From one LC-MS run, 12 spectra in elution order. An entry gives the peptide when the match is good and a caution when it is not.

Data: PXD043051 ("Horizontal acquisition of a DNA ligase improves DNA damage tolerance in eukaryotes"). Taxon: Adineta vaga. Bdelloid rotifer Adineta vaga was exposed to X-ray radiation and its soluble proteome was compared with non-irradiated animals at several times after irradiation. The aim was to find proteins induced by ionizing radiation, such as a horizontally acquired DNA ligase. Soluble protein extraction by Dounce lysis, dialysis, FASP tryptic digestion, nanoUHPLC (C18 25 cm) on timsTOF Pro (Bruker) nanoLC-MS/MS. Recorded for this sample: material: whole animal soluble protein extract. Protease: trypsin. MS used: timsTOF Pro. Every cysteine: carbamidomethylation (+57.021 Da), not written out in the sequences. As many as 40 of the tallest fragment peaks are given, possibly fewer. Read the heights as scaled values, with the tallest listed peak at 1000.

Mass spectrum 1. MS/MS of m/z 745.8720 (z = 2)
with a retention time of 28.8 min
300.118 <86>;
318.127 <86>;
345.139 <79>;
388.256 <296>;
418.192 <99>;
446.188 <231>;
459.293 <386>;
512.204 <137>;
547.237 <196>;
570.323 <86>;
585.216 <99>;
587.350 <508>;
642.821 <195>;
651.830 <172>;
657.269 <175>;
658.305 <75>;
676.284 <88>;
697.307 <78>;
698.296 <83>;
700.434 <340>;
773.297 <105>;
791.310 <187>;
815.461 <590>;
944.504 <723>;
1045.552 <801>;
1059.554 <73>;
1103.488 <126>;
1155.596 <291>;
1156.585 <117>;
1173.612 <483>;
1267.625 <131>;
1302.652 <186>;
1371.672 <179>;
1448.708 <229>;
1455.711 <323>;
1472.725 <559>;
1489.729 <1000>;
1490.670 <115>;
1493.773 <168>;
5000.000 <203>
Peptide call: TSEQTEDIQALQK (confidence 0.99)
Modifications: none | Precursor error: +2.3 ppm | Order not fixed by the main ion series: T1-S2, L11-K13
Marked peaks: y3 (388.256); y4 (459.293); y5 (587.350); y6 (700.434); y7 (815.461); y8 (944.504); y9 (1045.552); y10 (1173.612); y11 (1302.652); y11²⁺ (651.830); b3 (318.127); b4 (446.188); b5 (547.237); b6 (676.284); b7 (791.310); b10 (1103.488); y5-NH3 (570.323); y10-H2O (1155.596); y10-NH3 (1156.585); y11-H2O²⁺ (642.821); y12-H2O (1371.672); b3-H2O (300.118); b7-H2O (773.297); a4 (418.192); internal-SEQ (345.139)

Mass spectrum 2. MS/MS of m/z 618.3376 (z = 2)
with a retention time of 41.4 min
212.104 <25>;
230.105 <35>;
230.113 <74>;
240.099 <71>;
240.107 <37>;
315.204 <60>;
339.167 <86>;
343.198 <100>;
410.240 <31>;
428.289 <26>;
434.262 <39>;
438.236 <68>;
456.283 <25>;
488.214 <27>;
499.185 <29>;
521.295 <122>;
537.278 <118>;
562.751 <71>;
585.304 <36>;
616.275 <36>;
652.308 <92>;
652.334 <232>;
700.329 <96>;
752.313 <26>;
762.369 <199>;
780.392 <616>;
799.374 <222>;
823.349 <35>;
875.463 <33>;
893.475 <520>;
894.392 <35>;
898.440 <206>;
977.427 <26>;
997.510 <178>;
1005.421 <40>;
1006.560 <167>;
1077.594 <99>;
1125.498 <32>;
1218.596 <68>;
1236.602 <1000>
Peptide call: SAALIQMSTSVK (confidence 0.99)
Modifications: none | Precursor error: +1.2 ppm | Order not fixed by the main ion series: S1-A2, T9-K12
Marked peaks: y4 (434.262); y5 (521.295); y6 (652.334); y7 (780.392); y8 (893.475); y9 (1006.560); y10 (1077.594); b3 (230.113); b4 (343.198); b5 (456.283); y3-H2O (315.204); y8-H2O (875.463); y8-H2O²⁺ (438.236); b3-H2O (212.104); a5 (428.289)

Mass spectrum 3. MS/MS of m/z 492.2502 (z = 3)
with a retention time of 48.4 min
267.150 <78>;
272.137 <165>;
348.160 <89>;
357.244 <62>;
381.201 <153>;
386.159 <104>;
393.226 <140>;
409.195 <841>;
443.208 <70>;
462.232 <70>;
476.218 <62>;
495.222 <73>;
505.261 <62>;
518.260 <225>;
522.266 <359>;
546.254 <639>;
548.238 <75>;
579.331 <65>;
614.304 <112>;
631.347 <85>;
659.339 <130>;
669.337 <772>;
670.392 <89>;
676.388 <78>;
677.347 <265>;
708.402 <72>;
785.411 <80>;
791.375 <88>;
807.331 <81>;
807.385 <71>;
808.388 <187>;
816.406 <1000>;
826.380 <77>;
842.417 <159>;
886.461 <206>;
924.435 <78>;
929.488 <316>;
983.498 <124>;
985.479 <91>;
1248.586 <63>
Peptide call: RDHHLFFEAFR (confidence 0.99)
Modifications: none | Precursor error: +1.5 ppm | Order not fixed by the main ion series: R1-D2, A9-R11
Marked peaks: y3 (393.226); y4 (522.266); y5 (669.337); y6 (816.406); y7 (929.488); b2 (272.137); b3 (409.195); b4 (546.254); b5 (659.339); a3 (381.201); a4 (518.260); a5 (631.347); internal-FFEA (495.222)

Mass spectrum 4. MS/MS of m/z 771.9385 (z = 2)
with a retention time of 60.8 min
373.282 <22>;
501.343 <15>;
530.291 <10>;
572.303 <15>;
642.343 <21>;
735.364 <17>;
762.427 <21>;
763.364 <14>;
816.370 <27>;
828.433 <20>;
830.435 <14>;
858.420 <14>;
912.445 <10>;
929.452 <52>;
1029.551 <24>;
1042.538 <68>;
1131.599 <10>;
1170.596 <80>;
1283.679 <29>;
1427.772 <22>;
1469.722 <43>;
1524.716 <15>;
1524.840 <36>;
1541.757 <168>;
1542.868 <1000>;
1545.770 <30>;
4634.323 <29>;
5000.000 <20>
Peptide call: ALACRDEILQLIK (confidence 0.99)
Modifications: only the fixed ones | Precursor error: +1.6 ppm | Order not fixed by the main ion series: A1-R5, D6-E7, I12-K13
Marked peaks: y3 (373.282); y4 (501.343); b5 (572.303); b7 (816.370); b8 (929.452); b9 (1042.538); b10 (1170.596); b11 (1283.679); b11²⁺ (642.343); precursor (1542.868)

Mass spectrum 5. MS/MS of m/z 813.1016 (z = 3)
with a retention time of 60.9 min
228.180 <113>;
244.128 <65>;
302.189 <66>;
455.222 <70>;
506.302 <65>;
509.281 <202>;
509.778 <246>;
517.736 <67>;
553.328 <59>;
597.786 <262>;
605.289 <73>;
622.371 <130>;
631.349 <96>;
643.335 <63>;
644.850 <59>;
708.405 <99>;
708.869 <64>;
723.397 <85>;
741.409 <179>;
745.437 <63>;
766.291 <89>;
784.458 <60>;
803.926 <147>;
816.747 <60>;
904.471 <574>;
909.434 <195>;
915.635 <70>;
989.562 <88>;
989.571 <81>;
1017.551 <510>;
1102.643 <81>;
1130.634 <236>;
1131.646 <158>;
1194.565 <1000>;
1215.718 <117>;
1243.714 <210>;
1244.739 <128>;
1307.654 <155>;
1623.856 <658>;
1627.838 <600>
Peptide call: FRVPPGSYIIIPSTYDSDKPGK (confidence 0.90)
Modifications: none | Precursor error: +5.8 ppm | Order not fixed by the main ion series: F1-S7, P12-T14, Y15-D16, S17-K22
Marked peaks: y6 (631.349); y8 (909.434); y8²⁺ (455.222); y11 (1194.565); y11²⁺ (597.786); y12 (1307.654); b7 (741.409); b8 (904.471); b9 (1017.551); b9²⁺ (509.281); b10 (1130.634); b11 (1243.714); b11²⁺ (622.371); b7-H2O (723.397); a9 (989.562); a10 (1102.643); b9²⁺ M+1 (509.778); b10 M+1 (1131.646)

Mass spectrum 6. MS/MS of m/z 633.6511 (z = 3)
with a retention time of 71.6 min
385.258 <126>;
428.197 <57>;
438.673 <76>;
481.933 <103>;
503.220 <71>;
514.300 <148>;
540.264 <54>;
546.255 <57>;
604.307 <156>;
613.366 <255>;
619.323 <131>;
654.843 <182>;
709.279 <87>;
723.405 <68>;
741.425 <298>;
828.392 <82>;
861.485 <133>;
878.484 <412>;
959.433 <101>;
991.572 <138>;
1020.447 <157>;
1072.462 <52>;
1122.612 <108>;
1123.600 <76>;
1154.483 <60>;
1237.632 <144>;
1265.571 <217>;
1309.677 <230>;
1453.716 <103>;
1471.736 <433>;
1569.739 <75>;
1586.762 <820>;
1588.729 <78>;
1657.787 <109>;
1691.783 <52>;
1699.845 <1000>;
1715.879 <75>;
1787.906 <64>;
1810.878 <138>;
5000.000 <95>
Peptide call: AQLDYADMLHQVEPLR (confidence 0.99)
Modifications: none | Precursor error: -2.2 ppm | Order not fixed by the main ion series: A1-Q2, P14-R16
Marked peaks: y3 (385.258); y4 (514.300); y5 (613.366); y6 (741.425); y7 (878.484); y8 (991.572); y9 (1122.612); y10 (1237.632); y10²⁺ (619.323); y11²⁺ (654.843); y12 (1471.736); y13 (1586.762); y14 (1699.845); y6-H2O (723.405); y12-H2O (1453.716); y13-NH3 (1569.739); y15-NH3 (1810.878)

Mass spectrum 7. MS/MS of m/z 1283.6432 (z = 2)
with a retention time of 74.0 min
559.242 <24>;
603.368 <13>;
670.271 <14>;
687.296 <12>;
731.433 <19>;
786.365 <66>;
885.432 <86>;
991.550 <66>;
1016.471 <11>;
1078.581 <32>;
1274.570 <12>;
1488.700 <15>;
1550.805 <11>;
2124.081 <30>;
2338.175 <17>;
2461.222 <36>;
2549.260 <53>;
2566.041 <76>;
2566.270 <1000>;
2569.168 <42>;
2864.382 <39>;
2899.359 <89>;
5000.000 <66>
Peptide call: IDSQGGTVVM(ox)GSQVLSPYQTIIEK (confidence 0.60)
Marked peaks: y5 (603.368); y6 (731.433); y8 (991.550); y9 (1078.581)

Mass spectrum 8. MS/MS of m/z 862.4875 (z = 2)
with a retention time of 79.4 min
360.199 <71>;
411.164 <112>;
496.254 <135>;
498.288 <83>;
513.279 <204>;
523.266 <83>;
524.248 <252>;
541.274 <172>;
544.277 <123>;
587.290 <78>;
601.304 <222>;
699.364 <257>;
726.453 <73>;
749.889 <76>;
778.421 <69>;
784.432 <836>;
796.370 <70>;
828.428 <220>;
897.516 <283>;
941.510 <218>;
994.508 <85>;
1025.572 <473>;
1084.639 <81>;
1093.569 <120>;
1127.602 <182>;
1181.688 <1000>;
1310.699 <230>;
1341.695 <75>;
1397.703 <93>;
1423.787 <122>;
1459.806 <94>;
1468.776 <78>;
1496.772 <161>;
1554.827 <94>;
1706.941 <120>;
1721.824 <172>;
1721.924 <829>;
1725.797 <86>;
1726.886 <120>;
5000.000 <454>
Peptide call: VIGIDVSADQIANAIPK (confidence 0.90)
Modifications: none | Precursor error: +5.1 ppm | Order not fixed by the main ion series: V1-I4, S7-Q10, I11-K17
Marked peaks: y7 (726.453); y11 (1127.602); y13 (1341.695); b5 (498.288); b11-H2O (1093.569)

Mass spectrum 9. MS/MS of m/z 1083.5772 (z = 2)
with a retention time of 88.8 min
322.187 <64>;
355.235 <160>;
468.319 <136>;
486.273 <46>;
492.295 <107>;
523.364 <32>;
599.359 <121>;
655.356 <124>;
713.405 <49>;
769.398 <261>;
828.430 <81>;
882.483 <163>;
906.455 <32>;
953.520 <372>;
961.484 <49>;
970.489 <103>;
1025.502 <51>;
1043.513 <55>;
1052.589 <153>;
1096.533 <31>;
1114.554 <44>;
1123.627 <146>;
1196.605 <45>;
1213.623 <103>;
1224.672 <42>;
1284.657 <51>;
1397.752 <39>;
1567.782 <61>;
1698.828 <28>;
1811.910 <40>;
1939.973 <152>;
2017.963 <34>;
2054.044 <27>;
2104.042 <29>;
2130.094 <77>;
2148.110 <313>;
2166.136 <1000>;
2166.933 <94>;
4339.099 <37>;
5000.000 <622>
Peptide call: LLQLMNDNTAVALNYGIFR (confidence 0.99)
Modifications: none | Precursor error: +4.4 ppm | Order not fixed by the main ion series: G16-I17, F18-R19
Marked peaks: y2 (322.187); y4 (492.295); y5 (655.356); y6 (769.398); y7 (882.483); y8 (953.520); y9 (1052.589); y10 (1123.627); y11 (1224.672); y14 (1567.782); y15 (1698.828); y16 (1811.910); y16²⁺ (906.455); y17 (1939.973); y17²⁺ (970.489); b3 (355.235); b4 (468.319); b5 (599.359); b6 (713.405); b7 (828.430); b9 (1043.513); b10 (1114.554); b11 (1213.623); b12 (1284.657); b13 (1397.752); y17-H2O²⁺ (961.484); b9-H2O (1025.502); b10-H2O (1096.533); b11-NH3 (1196.605); precursor (2166.136); internal-LQLM (486.273)

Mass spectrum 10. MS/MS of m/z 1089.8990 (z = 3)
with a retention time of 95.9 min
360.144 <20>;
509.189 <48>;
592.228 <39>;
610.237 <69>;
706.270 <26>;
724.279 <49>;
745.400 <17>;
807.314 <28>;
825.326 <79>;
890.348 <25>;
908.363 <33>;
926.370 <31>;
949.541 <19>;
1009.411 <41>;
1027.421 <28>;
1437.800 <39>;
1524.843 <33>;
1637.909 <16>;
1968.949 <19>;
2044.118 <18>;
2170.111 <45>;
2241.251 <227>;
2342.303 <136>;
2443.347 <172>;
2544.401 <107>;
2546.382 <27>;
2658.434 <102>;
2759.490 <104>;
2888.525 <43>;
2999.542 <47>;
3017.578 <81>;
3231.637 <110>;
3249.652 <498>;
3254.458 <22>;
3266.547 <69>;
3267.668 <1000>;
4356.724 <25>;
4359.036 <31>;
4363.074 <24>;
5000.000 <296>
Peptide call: SYEETNTTTPVFFILSPGVDPIKDVEALGK (confidence 0.90)
Modifications: none | Precursor error: +4.7 ppm | Order not fixed by the main ion series: S1-Y2, P10-F12, F13-I14, P17-K30
Marked peaks: y14 (1437.800); y15 (1524.843); y16 (1637.909); y18²⁺ (949.541); y21 (2241.251); y22 (2342.303); y23 (2443.347); y24 (2544.401); y25 (2658.434); y26 (2759.490); y27 (2888.525); y28 (3017.578); b4 (509.189); b5 (610.237); b6 (724.279); b7 (825.326); b8 (926.370); b9 (1027.421); y28-H2O (2999.542); b5-H2O (592.228); b6-H2O (706.270); b7-H2O (807.314); b8-H2O (908.363); b9-H2O (1009.411); precursor (3267.668)

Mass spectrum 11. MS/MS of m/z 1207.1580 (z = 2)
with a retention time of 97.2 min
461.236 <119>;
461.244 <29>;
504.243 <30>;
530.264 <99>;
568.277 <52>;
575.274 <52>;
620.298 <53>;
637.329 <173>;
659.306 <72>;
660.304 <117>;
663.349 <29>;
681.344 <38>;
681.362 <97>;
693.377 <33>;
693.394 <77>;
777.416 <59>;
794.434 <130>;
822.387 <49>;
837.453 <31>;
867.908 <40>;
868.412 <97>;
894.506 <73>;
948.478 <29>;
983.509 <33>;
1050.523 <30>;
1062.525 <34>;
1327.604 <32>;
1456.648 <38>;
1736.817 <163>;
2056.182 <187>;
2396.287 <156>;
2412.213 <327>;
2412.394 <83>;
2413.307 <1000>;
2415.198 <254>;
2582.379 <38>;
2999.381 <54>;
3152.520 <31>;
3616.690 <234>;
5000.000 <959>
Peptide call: NGDAPILIVNTLINQSITFNQK (confidence 0.90)
Modifications: none | Precursor error: +0.1 ppm | Order not fixed by the main ion series: N1-A4, P5-I6, V9-Q15, S16-I17, T18-K22
Marked peaks: y5 (637.329); y7 (837.453); y18 (2056.182); b6 (568.277); b7 (681.362); b8 (794.434); y5-NH3 (620.298); y8-NH3 (948.478); y9-NH3 (1062.525); b7-H2O (663.349); b8-NH3 (777.416); precursor (2413.307)

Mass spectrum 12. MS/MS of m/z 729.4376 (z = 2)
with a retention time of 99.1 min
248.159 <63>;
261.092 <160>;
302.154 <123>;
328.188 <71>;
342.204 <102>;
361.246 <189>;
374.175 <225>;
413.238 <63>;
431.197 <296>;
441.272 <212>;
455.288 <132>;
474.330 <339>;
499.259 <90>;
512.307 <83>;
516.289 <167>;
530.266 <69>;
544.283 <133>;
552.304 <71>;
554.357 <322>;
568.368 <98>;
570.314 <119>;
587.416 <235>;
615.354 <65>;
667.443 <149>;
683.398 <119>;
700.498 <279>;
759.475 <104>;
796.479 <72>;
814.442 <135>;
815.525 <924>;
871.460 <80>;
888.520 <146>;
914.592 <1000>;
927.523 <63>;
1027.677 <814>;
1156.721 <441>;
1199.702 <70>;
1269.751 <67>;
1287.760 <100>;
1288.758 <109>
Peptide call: GIMELVDLIIITK (confidence 0.99)
Modifications: none | Precursor error: +2.2 ppm | Order not fixed by the main ion series: G1-I2, T12-K13
Marked peaks: y2 (248.159); y3 (361.246); y4 (474.330); y5 (587.416); y6 (700.498); y7 (815.525); y8 (914.592); y9 (1027.677); y10 (1156.721); y11 (1287.760); b3 (302.154); b4 (431.197); b5 (544.283); b8 (871.460); y11-H2O (1269.751); a5 (516.289); internal-ME (261.092); internal-LVD (328.188); internal-ELV (342.204); internal-IME (374.175); internal-LVDL (441.272); internal-DLII (455.288); y11 M+1 (1288.758)